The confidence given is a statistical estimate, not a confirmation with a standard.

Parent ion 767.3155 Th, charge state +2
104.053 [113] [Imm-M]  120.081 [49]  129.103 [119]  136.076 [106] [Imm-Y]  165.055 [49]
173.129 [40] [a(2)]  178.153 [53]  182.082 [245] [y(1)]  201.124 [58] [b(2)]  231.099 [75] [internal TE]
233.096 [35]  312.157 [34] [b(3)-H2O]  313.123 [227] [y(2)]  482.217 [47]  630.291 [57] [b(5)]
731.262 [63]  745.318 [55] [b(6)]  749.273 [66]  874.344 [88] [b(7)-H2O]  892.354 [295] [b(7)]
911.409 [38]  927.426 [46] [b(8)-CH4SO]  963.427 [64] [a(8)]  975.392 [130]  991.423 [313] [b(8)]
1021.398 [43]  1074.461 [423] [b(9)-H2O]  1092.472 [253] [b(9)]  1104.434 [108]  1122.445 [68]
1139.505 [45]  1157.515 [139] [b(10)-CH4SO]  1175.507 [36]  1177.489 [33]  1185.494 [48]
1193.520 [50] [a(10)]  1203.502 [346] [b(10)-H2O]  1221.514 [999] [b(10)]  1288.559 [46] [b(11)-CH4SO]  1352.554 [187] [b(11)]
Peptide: VTEYHDM[Oxidation]VTEMY
Estimated probability: 0.99
Close rivals: none found
Modified residues: oxidation on M7; Elemental formula: C66H96N14O24S2; Theoretical neutral mass: 1532.6163 Da; Precursor error: +0.1 ppm; Explained intensity: 81%; Bond coverage: 8 of 11; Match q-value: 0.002; Taxon: Homo sapiens; Order not shown by the fragments: V1-T2, E3-H5

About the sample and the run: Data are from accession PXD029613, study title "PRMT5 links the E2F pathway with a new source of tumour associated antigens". Species: Homo sapiens. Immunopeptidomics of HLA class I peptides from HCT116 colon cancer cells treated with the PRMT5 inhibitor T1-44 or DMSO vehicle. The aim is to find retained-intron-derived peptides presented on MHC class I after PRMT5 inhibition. Sample details: strain: HCT116; material: colon cancer cells. These are peptides measured without any protease digest. Instrument: Orbitrap Fusion Lumos.